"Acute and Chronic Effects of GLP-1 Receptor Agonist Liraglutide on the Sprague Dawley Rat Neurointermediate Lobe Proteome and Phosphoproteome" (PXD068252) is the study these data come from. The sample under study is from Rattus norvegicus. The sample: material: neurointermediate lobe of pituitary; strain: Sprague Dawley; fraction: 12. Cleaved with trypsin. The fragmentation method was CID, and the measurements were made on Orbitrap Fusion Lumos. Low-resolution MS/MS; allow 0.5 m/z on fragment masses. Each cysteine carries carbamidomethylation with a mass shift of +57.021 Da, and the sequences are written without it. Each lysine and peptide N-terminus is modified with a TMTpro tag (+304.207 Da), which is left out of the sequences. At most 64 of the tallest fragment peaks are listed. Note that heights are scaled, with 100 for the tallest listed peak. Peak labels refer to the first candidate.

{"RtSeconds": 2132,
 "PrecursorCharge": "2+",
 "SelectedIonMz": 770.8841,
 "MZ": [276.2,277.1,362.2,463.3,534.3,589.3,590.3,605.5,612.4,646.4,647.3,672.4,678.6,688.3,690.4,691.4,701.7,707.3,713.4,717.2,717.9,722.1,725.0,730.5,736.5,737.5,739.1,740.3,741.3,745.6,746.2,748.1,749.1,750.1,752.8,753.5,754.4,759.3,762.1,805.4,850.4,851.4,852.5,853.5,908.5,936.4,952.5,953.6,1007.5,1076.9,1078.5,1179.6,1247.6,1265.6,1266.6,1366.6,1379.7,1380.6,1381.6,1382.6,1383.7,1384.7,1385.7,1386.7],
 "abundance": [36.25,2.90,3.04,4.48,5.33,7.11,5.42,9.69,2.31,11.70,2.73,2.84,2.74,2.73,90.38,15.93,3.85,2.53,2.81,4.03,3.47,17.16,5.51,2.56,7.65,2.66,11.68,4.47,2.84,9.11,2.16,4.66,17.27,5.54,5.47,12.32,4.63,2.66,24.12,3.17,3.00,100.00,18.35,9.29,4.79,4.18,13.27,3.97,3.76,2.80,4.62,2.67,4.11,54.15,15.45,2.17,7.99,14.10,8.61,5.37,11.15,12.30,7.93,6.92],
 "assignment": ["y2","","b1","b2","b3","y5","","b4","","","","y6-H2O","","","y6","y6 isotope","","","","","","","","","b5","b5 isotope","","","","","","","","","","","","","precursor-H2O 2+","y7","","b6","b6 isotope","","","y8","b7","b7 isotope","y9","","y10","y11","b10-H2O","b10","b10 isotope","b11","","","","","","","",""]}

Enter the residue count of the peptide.
12 residues long.

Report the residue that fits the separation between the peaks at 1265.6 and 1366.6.
The spacing comes out at 101.0. That corresponds to threonine (T), residue mass 101.0.

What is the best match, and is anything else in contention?
1. GTAAMDTPTDTR, probability 0.99

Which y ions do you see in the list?
y2, y5, y6, y7, y8, y9, y10 and y11.